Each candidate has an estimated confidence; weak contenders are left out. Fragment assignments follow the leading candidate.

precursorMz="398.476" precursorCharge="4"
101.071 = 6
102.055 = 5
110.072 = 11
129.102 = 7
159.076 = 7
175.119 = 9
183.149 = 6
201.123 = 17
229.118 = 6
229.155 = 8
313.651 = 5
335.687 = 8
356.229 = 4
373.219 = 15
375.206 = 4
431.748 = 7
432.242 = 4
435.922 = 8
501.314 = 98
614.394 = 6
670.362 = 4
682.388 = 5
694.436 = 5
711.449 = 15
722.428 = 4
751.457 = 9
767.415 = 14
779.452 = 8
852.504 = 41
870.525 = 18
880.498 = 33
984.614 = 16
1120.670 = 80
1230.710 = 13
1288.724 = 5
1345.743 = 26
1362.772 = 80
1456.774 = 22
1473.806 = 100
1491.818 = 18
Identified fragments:
101.071	imm Q
102.055	imm E
110.072	imm H
175.119	y1
201.123	a2
229.118	b2
435.922	y11^3+
870.525	y7
1120.670	y9
1288.724	y11-NH3
1345.743	y12-NH3
1362.772	y12
1473.806	y13-H2O
1491.818	y13
Best candidate: VEGGQHLNVNVLRR (confidence 0.90)
PTMs: none
Molecular formula: C67H115N25O20
Theoretical neutral mass: 1589.8750 Da
Explained intensity: 51%
Bond coverage: 6 of 13
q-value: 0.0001
Measured neutral mass: 1589.875 Da
Order taken from the database: G4-Q5, H6-L7, N8-R13

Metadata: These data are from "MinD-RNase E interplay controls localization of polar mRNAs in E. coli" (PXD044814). Sample from Escherichia coli. Conditions of this sample: strain: chi1488 (minicell-producing); material: minicells (cell poles); extract: anti-GFP pull-down of MS2-GFP-bound RNA, on-bead tryptic digest. Peptides were produced with trypsin as the protease. Measured on Q Exactive Plus. These are deconvoluted peaks, so an ion of higher charge, the precursor included, can appear at its 1+ m/z.